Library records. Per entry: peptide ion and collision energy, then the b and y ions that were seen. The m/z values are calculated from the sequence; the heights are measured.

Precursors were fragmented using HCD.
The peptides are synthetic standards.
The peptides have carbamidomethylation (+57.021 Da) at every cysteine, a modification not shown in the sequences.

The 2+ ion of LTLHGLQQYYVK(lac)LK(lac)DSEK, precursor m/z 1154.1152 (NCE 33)
[147.113, 77] = y1;[215.139, 25] = b2;[363.187, 79] = y3;[465.282, 45] = b4;[478.214, 61] = y4
[522.303, 54] = b5;[635.388, 29] = b6;[678.330, 100] = y5;[763.446, 33] = b7;[791.415, 62] = y6
[891.505, 19] = b8;[991.531, 57] = y7;[1054.568, 41] = b9;[1217.631, 40] = b10;[1416.726, 34] = y10
[1842.948, 24] = y14

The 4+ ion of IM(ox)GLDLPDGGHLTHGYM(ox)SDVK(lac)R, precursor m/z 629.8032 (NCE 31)
[175.119, 42] = y1;[261.127, 41] = b2;[275.137, 1] = y6^3+;[295.169, 1] = y4^2+;[318.148, 29] = b3
[375.235, 5] = y2;[412.203, 23] = y6^2+;[474.303, 21] = y3;[491.910, 1] = b14^3+;[493.734, 2] = y7^2+
[511.249, 13] = y12^3+;[522.245, 6] = y8^2+;[546.259, 38] = b5;[549.263, 17] = y14^3+;[561.766, 4] = b11^2+
[565.272, 1] = b16^3+;[587.606, 7] = y15^3+;[589.330, 10] = y4;[590.774, 5] = y9^2+;[619.956, 74] = y16^3+
[641.298, 5] = y10^2+;[657.651, 31] = y17^3+;[659.343, 6] = b6;[676.362, 28] = y5;[695.993, 4] = y18^3+
[697.840, 15] = y11^2+;[737.361, 4] = b14^2+;[752.695, 12] = y20^3+;[756.396, 6] = b7;[766.370, 9] = y12^2+
[794.880, 11] = y13^2+;[801.707, 5] = y21^3+;[823.391, 50] = y14^2+;[823.398, 50] = y6;[871.423, 1] = b8
[880.905, 16] = y15^2+;[920.921, 13] = b17^2+;[929.431, 100] = y16^2+;[985.973, 7] = y17^2+;[986.461, 2] = y7
[1043.483, 30] = y8;[1043.487, 30] = y18^2+;[1180.542, 4] = y9;[1281.589, 1] = y10;[1394.673, 4] = y11

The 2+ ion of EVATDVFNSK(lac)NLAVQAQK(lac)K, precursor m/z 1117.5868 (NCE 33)
[147.113, 13] = y1;[229.118, 50] = b2;[300.155, 13] = b3;[347.229, 77] = y2;[475.287, 27] = y3
[516.230, 52] = b5;[546.325, 100] = y4;[615.298, 21] = b6;[674.383, 91] = y5;[773.452, 82] = y6
[844.489, 80] = y7;[957.573, 40] = y8;[963.442, 8] = b9;[1071.616, 54] = y9;[1271.732, 35] = y10
[1358.764, 58] = y11;[1472.807, 59] = y12;[1619.875, 61] = y13;[1718.944, 12] = y14

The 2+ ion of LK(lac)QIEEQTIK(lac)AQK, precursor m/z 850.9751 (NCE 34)
[147.113, 18] = y1;[314.207, 100] = b2;[346.208, 34] = y3;[442.266, 57] = b3;[546.325, 60] = y4
[555.350, 8] = b4;[659.409, 14] = y5;[760.456, 22] = y6;[888.515, 12] = y7;[1017.557, 13] = y8
[1146.600, 33] = y9;[1259.684, 25] = y10;[1387.743, 21] = y11

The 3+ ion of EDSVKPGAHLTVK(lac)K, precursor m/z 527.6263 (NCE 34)
[147.113, 22] = y1;[245.077, 16] = b2;[330.718, 1] = y5^2+;[332.109, 12] = b3;[347.229, 65] = y2
[399.248, 18] = y6^2+;[434.766, 3] = y7^2+;[446.297, 17] = y3;[461.225, 14] = b9^2+;[463.277, 18] = y8^2+
[511.803, 100] = y9^2+;[517.767, 2] = b10^2+;[547.345, 70] = y4;[568.291, 5] = b11^2+;[575.851, 48] = y10^2+
[617.825, 2] = b12^2+;[625.385, 3] = y11^2+;[656.325, 2] = b6;[660.429, 58] = y5;[668.901, 9] = y12^2+
[717.883, 2] = b13^2+;[726.414, 10] = y13^2+;[784.384, 9] = b8;[797.488, 8] = y6;[868.525, 3] = y7
[921.442, 4] = b9;[925.547, 8] = y8;[1022.599, 52] = y9;[1034.526, 2] = b10;[1150.694, 2] = y10

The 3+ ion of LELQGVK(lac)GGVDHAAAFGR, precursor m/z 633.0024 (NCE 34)
[175.119, 18] = y1;[232.140, 12] = y2;[243.134, 100] = b2;[356.218, 12] = b3;[365.193, 9] = y7^2+
[379.209, 14] = y3;[422.707, 4] = y8^2+;[450.246, 21] = y4;[472.241, 1] = y9^2+;[484.277, 3] = b4
[500.752, 10] = y10^2+;[521.283, 33] = y5;[529.262, 47] = y11^2+;[541.298, 2] = b5;[592.320, 35] = y6
[629.320, 80] = y12^2+;[678.855, 11] = y13^2+;[707.365, 57] = y14^2+;[729.379, 44] = y7;[771.395, 6] = y15^2+
[827.937, 11] = y16^2+;[844.406, 32] = y8;[892.458, 2] = y17^2+;[943.474, 6] = y9;[1000.496, 17] = y10
[1057.517, 83] = y11;[1257.633, 31] = y12;[1356.702, 2] = y13;[1413.723, 9] = y14

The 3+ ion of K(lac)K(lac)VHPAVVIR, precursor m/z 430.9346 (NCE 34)
[175.119, 40] = y1;[201.123, 20] = b2^2+;[288.203, 10] = y2;[319.187, 6] = b4^2+;[327.719, 29] = y6^2+
[367.713, 3] = b5^2+;[387.271, 26] = y3;[396.248, 12] = y7^2+;[401.239, 33] = b2;[403.232, 6] = b6^2+
[445.782, 1] = y8^2+;[452.766, 2] = b7^2+;[486.340, 64] = y4;[500.308, 27] = b3;[545.840, 11] = y9^2+
[557.377, 71] = y5;[637.367, 25] = b4;[654.430, 100] = y6;[791.489, 9] = y7;[805.457, 2] = b6
[890.557, 1] = y8;[904.525, 2] = b7

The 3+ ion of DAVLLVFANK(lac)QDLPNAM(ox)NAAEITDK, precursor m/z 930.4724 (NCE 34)
[147.113, 15] = y1;[187.071, 32] = b2;[262.140, 13] = y2;[286.140, 100] = b3;[363.187, 30] = y3
[399.224, 68] = b4;[476.271, 18] = y4;[512.308, 45] = b5;[540.255, 2] = y10^2+;[605.314, 13] = y5
[611.376, 17] = b6;[645.803, 35] = y12^2+;[676.351, 18] = y6;[702.345, 4] = y13^2+;[747.388, 12] = y7
[758.445, 5] = b7;[829.482, 6] = b8;[861.431, 22] = y8;[1008.467, 11] = y9;[1016.486, 3] = y18^2+
[1079.504, 10] = y10;[1143.641, 9] = b10;[1193.547, 10] = y11;[1290.599, 75] = y12;[1403.683, 6] = y13
[1518.710, 8] = y14;[1646.769, 4] = y15

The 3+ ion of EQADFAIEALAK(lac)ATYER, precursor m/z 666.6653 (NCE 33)
[175.119, 25] = y1;[258.108, 6] = b2;[304.162, 13] = y2;[329.146, 3] = b3;[420.217, 7] = y6^2+
[444.173, 2] = b4;[455.735, 3] = y7^2+;[467.225, 26] = y3;[568.273, 50] = y4;[591.241, 5] = b5
[639.310, 96] = y5;[662.278, 28] = b6;[775.362, 19] = b7;[839.426, 83] = y6;[904.405, 11] = b8
[910.463, 100] = y7;[975.442, 18] = b9;[1023.547, 32] = y8;[1088.526, 2] = b10;[1094.584, 22] = y9
[1159.563, 3] = b11;[1223.627, 17] = y10;[1336.711, 2] = y11

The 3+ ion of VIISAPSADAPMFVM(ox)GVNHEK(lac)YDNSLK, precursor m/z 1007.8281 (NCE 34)
[147.113, 8] = y1;[213.160, 100] = b2;[260.197, 6] = y2;[326.244, 13] = b3;[347.229, 9] = y3
[413.276, 9] = b4;[461.272, 25] = y4;[484.313, 3] = b5;[576.299, 11] = y5;[738.360, 4] = y12^2+
[739.362, 15] = y6;[934.946, 2] = y15^2+;[939.478, 17] = y7;[1000.466, 2] = y16^2+;[1048.993, 26] = y17^2+
[1068.521, 13] = y8;[1084.511, 9] = y18^2+;[1142.025, 7] = y19^2+;[1177.543, 3] = y20^2+;[1205.580, 15] = y9
[1221.059, 3] = y21^2+;[1269.586, 17] = y22^2+;[1319.623, 22] = y10;[1418.691, 6] = y11;[1475.713, 28] = y12
[1622.748, 6] = y13;[1721.816, 2] = y14

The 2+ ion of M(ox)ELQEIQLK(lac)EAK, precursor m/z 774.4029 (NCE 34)
[147.113, 29] = y1;[218.150, 28] = y2;[277.085, 88] = b2;[347.193, 28] = y3;[390.169, 100] = b3
[518.228, 7] = b4;[547.309, 61] = y4;[647.271, 18] = b5;[660.393, 42] = y5;[760.355, 5] = b6
[788.451, 50] = y6;[888.413, 12] = b7;[901.535, 56] = y7;[1030.578, 69] = y8;[1158.636, 62] = y9
[1271.721, 42] = y10;[1400.763, 6] = y11

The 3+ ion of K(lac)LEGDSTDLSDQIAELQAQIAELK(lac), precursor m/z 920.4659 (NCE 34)
[314.207, 47] = b2;[443.250, 55] = b3;[461.261, 23] = y3;[516.248, 24] = b9^2+;[532.298, 64] = y4
[615.298, 31] = b5;[645.382, 46] = y5;[844.477, 62] = y7;[918.405, 100] = b8;[921.496, 60] = y16^2+
[972.536, 62] = y8;[1085.620, 35] = y9;[1214.663, 82] = y10;[1285.700, 69] = y11;[1361.607, 41] = b12